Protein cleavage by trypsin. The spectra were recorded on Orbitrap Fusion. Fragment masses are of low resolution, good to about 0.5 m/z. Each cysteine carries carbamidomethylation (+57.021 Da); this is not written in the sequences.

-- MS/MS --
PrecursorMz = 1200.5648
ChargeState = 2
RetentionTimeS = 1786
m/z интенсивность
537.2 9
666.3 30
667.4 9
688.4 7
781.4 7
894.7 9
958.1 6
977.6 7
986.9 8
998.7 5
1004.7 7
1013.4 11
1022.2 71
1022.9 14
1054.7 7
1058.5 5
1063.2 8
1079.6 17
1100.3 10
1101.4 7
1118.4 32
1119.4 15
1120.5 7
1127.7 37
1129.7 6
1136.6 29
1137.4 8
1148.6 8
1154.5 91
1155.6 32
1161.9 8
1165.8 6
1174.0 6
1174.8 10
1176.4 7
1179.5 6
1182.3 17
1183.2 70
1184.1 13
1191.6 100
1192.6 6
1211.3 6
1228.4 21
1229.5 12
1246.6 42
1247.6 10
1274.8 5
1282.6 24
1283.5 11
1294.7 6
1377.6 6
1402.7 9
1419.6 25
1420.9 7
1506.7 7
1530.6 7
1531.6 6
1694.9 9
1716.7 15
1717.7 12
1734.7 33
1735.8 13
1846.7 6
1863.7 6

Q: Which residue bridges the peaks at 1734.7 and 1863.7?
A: Gap of 129.0 observed, consistent with residue mass 129.0 for glutamate (E).

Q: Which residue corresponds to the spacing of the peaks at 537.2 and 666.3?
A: gap=129.1; residue=glutamate (E); residue mass=129.0

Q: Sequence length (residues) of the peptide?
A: The peptide is 19 residues long.

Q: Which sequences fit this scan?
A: ELDANYFQHKPYLDEFNEK
Confidence in the match: near certain

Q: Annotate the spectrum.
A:
y4 537.2
y5 666.3
y5 isotope 667.4
b6-H2O 688.4
y6 781.4
y15-H2O²⁺ 977.6
y15²⁺ 986.9
y16²⁺ 1022.2
b17²⁺ 1063.2
y17²⁺ 1079.6
b9-H2O 1100.3
b9 1118.4
b9 isotope 1119.4
b18²⁺ 1127.7
y9 1154.5
y9 isotope 1155.6
parent-H2O²⁺ 1191.6
b10 1246.6
b10 isotope 1247.6
y10 1282.6
y10 isotope 1283.5
y11-NH3 1402.7
y11 1419.6
b12 1506.7
y12-NH3 1530.6
y12-NH3 isotope 1531.6
y13 1694.9
b14-H2O 1716.7
b14-H2O isotope 1717.7
b14 1734.7
b14 isotope 1735.8
b15-NH3 1846.7
b15 1863.7

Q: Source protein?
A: Lipoprotein (B2M23_12520, A0AAC9QV52), residues 85 to 103; number of other genes with the same peptide: 1.

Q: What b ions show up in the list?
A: b9, b10, b12, b14, b15, b17 and b18.

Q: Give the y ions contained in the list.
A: y4, y5, y6, y9, y10, y11, y13, y15, y16 and y17.